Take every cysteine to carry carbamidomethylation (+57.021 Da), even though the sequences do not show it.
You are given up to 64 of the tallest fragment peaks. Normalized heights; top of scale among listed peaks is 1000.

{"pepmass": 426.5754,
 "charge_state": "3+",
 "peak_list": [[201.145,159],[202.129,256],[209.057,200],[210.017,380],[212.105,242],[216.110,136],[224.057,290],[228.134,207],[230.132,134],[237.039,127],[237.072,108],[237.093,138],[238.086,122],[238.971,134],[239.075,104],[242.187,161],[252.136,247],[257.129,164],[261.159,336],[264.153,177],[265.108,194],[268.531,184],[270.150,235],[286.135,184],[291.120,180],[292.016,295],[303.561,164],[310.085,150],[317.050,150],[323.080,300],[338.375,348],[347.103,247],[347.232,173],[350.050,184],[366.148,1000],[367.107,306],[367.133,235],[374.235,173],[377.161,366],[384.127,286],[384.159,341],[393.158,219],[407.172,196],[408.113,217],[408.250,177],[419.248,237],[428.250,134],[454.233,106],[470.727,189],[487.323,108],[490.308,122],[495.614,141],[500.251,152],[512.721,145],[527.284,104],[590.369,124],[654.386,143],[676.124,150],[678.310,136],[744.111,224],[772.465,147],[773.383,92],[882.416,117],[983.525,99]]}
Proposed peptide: QYTLGDLILNK, 90%
Chemical formula: C58H96N14O18; Theoretical neutral mass: 1276.7027 Da; Matched intensity: 8%; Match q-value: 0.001; Precursor neutral mass: 1276.704 Da; Order taken from the database: Q1-L4, G5-D6, N10-K11
Peak assignments: [(261.159, "y2"), (374.235, "y3"), (487.323, "y4"), (772.465, "y7"), (678.310, "b6"), (773.383, "b7-H2O")]

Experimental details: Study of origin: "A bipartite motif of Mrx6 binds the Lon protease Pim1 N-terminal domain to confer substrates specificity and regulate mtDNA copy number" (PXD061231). The sample material stems from Saccharomyces cerevisiae. Isolated mitochondria solubilised in urea/thiourea, reduced, alkylated, trypsin digested (or on-bead digestion after immunoprecipitation), C18 stage-tip desalting; nano-LC C18 90 min gradient on Impact II Q-TOF, data-dependent top-18 MS/MS. The sample: material: mitochondria. The protease used was trypsin. Instrument used: impact II. Note that fragments of known charge are reported as if singly charged.